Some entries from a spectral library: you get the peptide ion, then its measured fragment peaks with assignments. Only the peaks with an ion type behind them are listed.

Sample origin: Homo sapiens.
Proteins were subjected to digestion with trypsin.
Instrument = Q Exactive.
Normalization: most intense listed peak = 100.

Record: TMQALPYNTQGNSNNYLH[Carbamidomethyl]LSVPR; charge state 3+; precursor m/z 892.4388
136.0757=15 Imm-Y;
200.1029=56 int. QA;
205.1002=42 a2;
233.0956=22 b2;
233.1286=34 int. PY-CO;
260.1059=18 int. MQ;
261.1234=28 int. PY;
272.1714=57 y2;
331.1418=20 int. MQA;
361.1541=88 b3;
375.1672=32 int. PYN;
432.1904=100 b4;
458.2710=31 y4;
571.3574=44 y5;
765.4371=77 y6;
878.5219=38 y7;
878.9383=19 y15^2;
927.4525=21 y16-NH3^2;
1057.0183=17 y18-H2O^2;
1057.5138=46 y18-NH3^2;
1066.0298=23 y18^2;
1066.5264=35 y18^2 isotope;
1155.6315=22 y9;
1527.7679=34 y13;
1528.7772=40 y13 isotope
Confidence: 0.90

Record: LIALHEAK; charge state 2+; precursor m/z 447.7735
110.0714=18 Imm-H;
129.1023=7 y1-H2O;
130.0860=4 y1-NH3;
147.1127=6 y1;
157.1335=6 int. IA-CO;
185.1284=3 int. IA;
199.1806=100 a2;
200.1404=1 y2-H2O;
201.1235=1 y2-NH3;
218.1500=7 y2;
227.1756=22 b2;
239.1142=3 int. HE-CO;
242.6296=2 y4^2;
249.0983=5 int. HE-H2O;
251.1505=5 int. LH;
267.1089=23 int. HE;
298.2124=7 b3;
320.1357=5 int. HEA-H2O;
322.1872=38 int. ALH;
329.1820=9 y3-H2O;
334.6904=5 y6^2;
338.1461=6 int. HEA;
347.1925=11 y3;
380.1925=7 int. LHE;
391.2325=5 y7^2;
435.2719=3 int. IALH;
451.2299=34 int. ALHE;
466.2421=5 y4-H2O;
484.2514=33 y4;
548.3582=2 b5;
579.3276=2 y5-H2O;
597.3351=18 y5;
650.3644=2 y6-H2O;
668.3725=82 y6;
781.4573=16 y7
Confidence: 0.99

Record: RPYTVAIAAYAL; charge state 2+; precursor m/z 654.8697
132.1018=9 y1;
136.0759=100 Imm-Y;
185.1282=4 y2-H2O;
203.1392=15 y2;
207.1128=11 int. AY-CO;
235.1080=10 int. AY;
306.1451=4 int. AAY;
344.6927=13 b6^2;
401.2352=8 b7^2;
436.7523=24 b8^2;
617.3441=5 b5;
688.3771=25 b6;
773.4681=7 a7;
801.4646=27 b7;
872.4995=29 b8;
915.5438=22 a9;
943.5359=72 b9;
1078.6068=15 a10;
1106.5946=7 b10;
1107.6057=8 b10 isotope
Confidence: 0.99